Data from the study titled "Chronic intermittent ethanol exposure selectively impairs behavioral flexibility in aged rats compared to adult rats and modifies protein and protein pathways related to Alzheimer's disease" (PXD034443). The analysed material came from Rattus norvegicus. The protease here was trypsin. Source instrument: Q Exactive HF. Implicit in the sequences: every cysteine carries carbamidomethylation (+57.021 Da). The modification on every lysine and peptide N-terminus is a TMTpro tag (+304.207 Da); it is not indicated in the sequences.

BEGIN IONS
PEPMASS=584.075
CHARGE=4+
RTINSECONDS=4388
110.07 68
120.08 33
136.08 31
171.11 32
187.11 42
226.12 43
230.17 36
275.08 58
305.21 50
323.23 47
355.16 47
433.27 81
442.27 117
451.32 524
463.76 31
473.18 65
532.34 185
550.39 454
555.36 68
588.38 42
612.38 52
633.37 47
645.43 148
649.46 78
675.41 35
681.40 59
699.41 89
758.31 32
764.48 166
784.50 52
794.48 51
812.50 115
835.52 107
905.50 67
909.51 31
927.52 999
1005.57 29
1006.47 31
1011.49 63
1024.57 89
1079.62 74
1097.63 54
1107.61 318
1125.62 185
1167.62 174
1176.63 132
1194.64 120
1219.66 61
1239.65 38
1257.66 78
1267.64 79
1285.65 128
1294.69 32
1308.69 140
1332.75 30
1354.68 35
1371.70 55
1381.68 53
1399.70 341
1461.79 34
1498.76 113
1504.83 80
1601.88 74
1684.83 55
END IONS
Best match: HIGSIDPTCNVADVVK
Estimated confidence: 0.99
Other candidates: n/a
Modified residues: only the fixed ones
Calculated monoisotopic mass: 2332.2706 Da
Explained intensity: 70%
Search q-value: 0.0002
Source protein: Protein-serine/threonine kinase (Pdk3, A6IPZ9)
Protein positions: 183-198
Observed mass: 2332.271 Da
Stretches of unproven order: none
Fragment assignments: H immonium = 110.07, int. IG = 171.11, int. CN = 275.08, intact tag = 305.21, b1 = 442.27, y1 = 451.32, int. PTCN = 473.18, y2 = 550.39, b2 = 555.36, b3 = 612.38, y3 = 649.46, b4-H2O = 681.40, b4 = 699.41, y4 = 764.48, a5 = 784.50, b5-H2O = 794.48, b5 = 812.50, y5 = 835.52, b6-H2O = 909.51, b6 = 927.52, b7 = 1024.57, a8 = 1097.63, b8-H2O = 1107.61, b8 = 1125.62, a9 = 1257.66, b9-H2O = 1267.64, b9 = 1285.65, a10 = 1371.70, b10-H2O = 1381.68, b10 = 1399.70, b11 = 1498.76, b13 = 1684.83